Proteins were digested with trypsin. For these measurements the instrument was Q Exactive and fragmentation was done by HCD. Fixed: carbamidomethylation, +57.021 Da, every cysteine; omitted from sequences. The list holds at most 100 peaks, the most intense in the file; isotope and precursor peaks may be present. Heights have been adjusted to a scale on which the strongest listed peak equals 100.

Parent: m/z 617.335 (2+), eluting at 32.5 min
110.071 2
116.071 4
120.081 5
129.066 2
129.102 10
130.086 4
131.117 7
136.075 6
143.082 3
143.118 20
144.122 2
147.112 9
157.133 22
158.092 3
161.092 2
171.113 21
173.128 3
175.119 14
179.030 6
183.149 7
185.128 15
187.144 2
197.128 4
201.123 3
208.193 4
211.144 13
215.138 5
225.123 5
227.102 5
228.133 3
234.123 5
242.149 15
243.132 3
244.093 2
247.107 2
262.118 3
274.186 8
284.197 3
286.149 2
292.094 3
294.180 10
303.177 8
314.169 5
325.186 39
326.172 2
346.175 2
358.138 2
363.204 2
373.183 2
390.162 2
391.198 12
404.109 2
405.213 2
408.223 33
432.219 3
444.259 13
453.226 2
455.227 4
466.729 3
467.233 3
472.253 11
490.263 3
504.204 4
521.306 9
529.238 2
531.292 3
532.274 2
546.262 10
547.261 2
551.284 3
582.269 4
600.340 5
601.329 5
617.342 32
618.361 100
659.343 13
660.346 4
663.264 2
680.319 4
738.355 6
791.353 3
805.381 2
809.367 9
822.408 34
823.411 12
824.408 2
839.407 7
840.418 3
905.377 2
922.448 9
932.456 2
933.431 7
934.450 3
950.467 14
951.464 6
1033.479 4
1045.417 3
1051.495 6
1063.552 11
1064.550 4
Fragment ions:
822.408: y6
171.113: b2
143.118: a2
950.467: y7
175.119: y1
659.343: y5
823.411: y6 isotope
391.198: int YLN
1063.552: y8
546.262: y4
303.177: y2
136.075: Imm-Y
951.464: y7 isotope
1064.550: y8 isotope
660.346: y5 isotope
158.092: y1-NH3
284.197: b3
466.729: y7-H2O²⁺
467.233: y7-H2O²⁺ isotope
432.219: y3
286.149: y2-NH3
405.213: int LQY
529.238: y4-NH3
532.274: y8²⁺
932.456: y7-H2O
805.381: y6-NH3
144.122: a2 isotope
547.261: y4 isotope
824.408: y6 2nd isotope
Possible sequences:
  AVLQYLNEQR - 0.99
Theoretical neutral mass: 1232.6513 Da
Share of listed intensity explained: 29%
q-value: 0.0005